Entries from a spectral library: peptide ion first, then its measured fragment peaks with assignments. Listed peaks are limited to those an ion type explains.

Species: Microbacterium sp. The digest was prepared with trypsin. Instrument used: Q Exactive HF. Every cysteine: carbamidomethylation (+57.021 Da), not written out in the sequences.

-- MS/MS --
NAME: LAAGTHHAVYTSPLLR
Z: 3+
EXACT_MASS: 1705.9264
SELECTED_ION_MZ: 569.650
|m/z|rel_int %|assignment|
|---:|---:|---:|
|136.076|21|Y immonium|
|157.134|100|a2|
|175.119|21|y1|
|185.128|85|b2|
|498.340|20|y4|
|686.424|36|y6|
|849.486|45|y7|
|948.552|13|y8|
|1019.589|38|y9|
|1156.644|15|y10|
Assignment confidence: firm, 99%

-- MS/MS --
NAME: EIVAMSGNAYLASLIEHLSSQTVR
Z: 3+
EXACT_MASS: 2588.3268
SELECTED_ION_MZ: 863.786
|m/z|rel_int %|assignment|
|---:|---:|---:|
|185.130|13|int(LA)|
|215.139|100|a2|
|225.123|8|b2-H2O|
|243.108|8|int(GNA)|
|243.133|63|b2|
|259.104|5|int(SGN)|
|324.192|42|b3-H2O|
|342.201|24|b3|
|395.229|25|b4-H2O|
|413.238|14|b4|
|677.354|24|y6|
|790.437|6|y7|
|927.504|18|y8|
|1056.556|34|y9|
|1169.619|25|y10|
|1282.698|8|y11|
|1369.739|22|y12|
|1440.772|24|y13|
|1553.854|15|y14|
|1554.864|16|y14 M+1|
|1716.931|5|y15|
Assignment confidence: firm, 99%

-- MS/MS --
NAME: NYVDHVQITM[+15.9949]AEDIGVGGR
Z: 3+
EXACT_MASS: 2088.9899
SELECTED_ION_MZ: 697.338
|m/z|rel_int %|assignment|
|---:|---:|---:|
|175.119|43|y1|
|249.090|19|int(TM[+15.9949])|
|250.120|91|a2|
|253.092|12|int(DH)|
|289.161|21|y3|
|352.162|12|int(VDH)|
|445.252|100|y5|
|558.337|78|y6|
|673.365|53|y7|
|802.415|21|y8|
|856.396|45|b7|
|873.440|63|y9|
|969.463|13|b8|
Assignment confidence: firm, 99%

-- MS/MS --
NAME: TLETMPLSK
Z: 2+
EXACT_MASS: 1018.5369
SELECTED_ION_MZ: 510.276
|m/z|rel_int %|assignment|
|---:|---:|---:|
|74.061|4|a1|
|84.045|10|E-H2O immonium|
|84.081|5|K-NH3 immonium|
|86.097|79|L/I immonium|
|102.055|9|E immonium|
|104.053|3|M immonium|
|129.102|11|y1-H2O|
|130.086|3|y1-NH3|
|147.113|3|y1|
|183.149|3|int(PL-CO)|
|187.144|100|a2|
|197.129|2|b2-H2O|
|211.145|3|int(PL)|
|215.139|19|b2|
|216.135|2|y2-H2O|
|234.145|9|y2|
|243.133|1|int(LE)|
|298.175|4|int(PLS)|
|426.272|1|y4-H2O|
|444.282|29|y4|
|575.321|4|y5|
|676.372|8|y6|
|787.404|6|y7-H2O|
|805.413|18|y7|
Assignment confidence: firm, 99%

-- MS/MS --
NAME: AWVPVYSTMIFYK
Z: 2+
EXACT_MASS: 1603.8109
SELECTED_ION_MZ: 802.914
|m/z|rel_int %|assignment|
|---:|---:|---:|
|120.081|5|F immonium|
|129.102|6|y1-H2O|
|130.086|1|y1-NH3|
|136.076|10|Y immonium|
|147.112|7|y1|
|159.092|5|W immonium|
|169.134|35|int(VP-CO)|
|197.129|22|int(VP)|
|230.129|27|a2|
|258.124|100|b2|
|310.176|5|y2|
|346.180|1|int(TMI)|
|357.190|4|b3|
|360.193|6|int(PVY)|
|447.225|1|int(PVYS)|
|457.244|7|y3|
|483.191|1|int(YSTM)|
|548.271|2|int(PVYST)|
|570.329|4|y4|
|679.311|5|int(PVYSTM)|
|701.369|2|y5|
|889.452|7|y7|
|1052.514|28|y8|
|1151.576|4|y9|
|1248.634|33|y10|
|1347.693|2|y11|
Assignment confidence: firm, 99%